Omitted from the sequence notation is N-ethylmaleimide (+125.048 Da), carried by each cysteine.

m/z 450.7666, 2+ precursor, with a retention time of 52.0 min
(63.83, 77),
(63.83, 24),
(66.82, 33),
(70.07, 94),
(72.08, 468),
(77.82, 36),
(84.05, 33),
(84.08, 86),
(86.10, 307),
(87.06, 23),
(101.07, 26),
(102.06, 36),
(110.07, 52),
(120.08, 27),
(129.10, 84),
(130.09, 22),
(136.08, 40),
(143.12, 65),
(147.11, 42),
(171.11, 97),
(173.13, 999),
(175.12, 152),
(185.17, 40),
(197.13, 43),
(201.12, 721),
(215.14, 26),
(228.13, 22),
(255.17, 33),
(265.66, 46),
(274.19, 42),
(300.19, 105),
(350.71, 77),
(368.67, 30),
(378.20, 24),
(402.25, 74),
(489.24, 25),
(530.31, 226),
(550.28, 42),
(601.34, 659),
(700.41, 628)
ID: SLVAQQVR
Match confidence: 99%
Formula: C38H69N13O12
Precursor error: -0.2 ppm
Bonds covered: 6 of 7
Protein match: Protein lava lamp (lva, Q8MSS1)
Protein positions: 1036-1043
Protein's organism: Drosophila melanogaster
Neutral mass: 899.519 Da
Order taken from the database: S1-L2
Annotation: 175.12 [y(1)] | 274.19 [y(2)] | 402.25 [y(3)] | 530.31 [y(4)] | 265.66 [y(4)^2+] | 601.34 [y(5)] | 700.41 [y(6)] | 350.71 [y(6)^2+] | 201.12 [b(2)] | 300.19 [b(3)] | 173.13 [a(2)] | 143.12 [int(VA-CO)] | 171.11 [int(VA)] | 228.13 [int(QV)] | 72.08 [Imm-V] | 84.05 [Imm-Q-NH3] | 86.10 [Imm-L/I] | 101.07 [Imm-Q]

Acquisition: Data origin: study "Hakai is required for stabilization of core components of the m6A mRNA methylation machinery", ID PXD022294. Origin (species): Drosophila melanogaster. Recorded for this sample: strain: S2R+; material: cells; genotype: control knockdown (lacZ dsRNA). The protease here was trypsin. Instrument used: Q Exactive Plus. Fragmentation used: HCD.